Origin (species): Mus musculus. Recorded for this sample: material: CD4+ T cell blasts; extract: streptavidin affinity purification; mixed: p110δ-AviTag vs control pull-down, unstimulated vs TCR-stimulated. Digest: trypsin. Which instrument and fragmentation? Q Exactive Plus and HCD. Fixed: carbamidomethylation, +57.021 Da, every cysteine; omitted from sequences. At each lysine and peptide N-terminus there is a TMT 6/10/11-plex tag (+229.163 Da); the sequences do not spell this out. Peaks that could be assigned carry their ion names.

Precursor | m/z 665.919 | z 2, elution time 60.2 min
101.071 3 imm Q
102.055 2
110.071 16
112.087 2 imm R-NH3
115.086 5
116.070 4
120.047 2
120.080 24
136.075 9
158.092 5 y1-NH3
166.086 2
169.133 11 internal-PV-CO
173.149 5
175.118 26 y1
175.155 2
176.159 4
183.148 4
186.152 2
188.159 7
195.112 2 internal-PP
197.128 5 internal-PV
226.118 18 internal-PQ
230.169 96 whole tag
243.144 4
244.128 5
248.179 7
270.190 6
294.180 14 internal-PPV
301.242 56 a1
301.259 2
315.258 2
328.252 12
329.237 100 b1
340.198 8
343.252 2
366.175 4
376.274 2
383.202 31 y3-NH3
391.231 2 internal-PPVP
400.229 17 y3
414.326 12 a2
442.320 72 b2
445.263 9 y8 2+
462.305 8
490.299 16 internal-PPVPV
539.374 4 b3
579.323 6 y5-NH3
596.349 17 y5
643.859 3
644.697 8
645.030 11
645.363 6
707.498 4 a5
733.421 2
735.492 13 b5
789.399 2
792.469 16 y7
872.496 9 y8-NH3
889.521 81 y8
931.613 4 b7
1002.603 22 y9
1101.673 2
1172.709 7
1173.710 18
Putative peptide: VLPPVPVPQR (confident)
Mods: only the fixed ones
Theoretical neutral mass: 1329.8335 Da
Cleavages seen: 6 of 9
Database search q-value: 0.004
Measured neutral mass: 1329.823 Da